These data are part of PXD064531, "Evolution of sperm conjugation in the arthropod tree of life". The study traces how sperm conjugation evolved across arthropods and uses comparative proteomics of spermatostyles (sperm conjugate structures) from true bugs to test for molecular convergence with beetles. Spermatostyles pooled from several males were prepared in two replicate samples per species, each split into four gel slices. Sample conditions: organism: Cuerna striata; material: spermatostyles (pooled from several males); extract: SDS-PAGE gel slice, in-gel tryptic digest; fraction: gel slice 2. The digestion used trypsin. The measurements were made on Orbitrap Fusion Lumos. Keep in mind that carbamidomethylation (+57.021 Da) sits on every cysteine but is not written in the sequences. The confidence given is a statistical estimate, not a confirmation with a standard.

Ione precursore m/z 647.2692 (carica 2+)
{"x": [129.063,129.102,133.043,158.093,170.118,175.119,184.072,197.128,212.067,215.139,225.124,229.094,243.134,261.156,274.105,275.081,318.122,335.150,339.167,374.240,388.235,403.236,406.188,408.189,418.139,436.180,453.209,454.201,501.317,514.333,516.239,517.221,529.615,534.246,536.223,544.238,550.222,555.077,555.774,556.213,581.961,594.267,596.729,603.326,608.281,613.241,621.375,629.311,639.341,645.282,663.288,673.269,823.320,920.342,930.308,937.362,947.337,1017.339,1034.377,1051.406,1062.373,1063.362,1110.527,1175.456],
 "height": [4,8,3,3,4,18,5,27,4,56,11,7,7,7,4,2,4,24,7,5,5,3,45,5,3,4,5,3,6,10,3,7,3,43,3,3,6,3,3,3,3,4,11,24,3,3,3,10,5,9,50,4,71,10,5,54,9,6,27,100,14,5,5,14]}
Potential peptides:
1. EINNCEQACR | very high, 99%
Modifications: only the fixed ones | Calculated monoisotopic mass: 1292.5238 Da | Error: +0.1 ppm | Explained intensity: 70% | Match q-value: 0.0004 | Protein: Cilia- and flagella-associated protein 58 central coiled coil domain-containing protein (g.34947, A0A1B6ES40) | Residues whose order the peaks leave open: E1-I2
Marked peaks:
175.12 → y1 +R
335.15 → y2 +C
406.19 → y3 +A
534.25 → y4 +Q
663.29 → y5 +E
823.32 → y6 +C
937.36 → y7 +N
1051.41 → y8 +N
243.13 → b2 +EI
158.09 → y1-NH3
318.12 → y2-NH3
516.24 → y4-H2O
517.22 → y4-NH3
645.28 → y5-H2O
920.34 → y7-NH3
1034.38 → y8-NH3
225.12 → b2-H2O
339.17 → b3-H2O
453.21 → b4-H2O
613.24 → b5-H2O
215.14 → a2
229.09 → int(NN)
275.08 → int(NC)
418.14 → int(CEQ)
133.04 → imm. C(cam)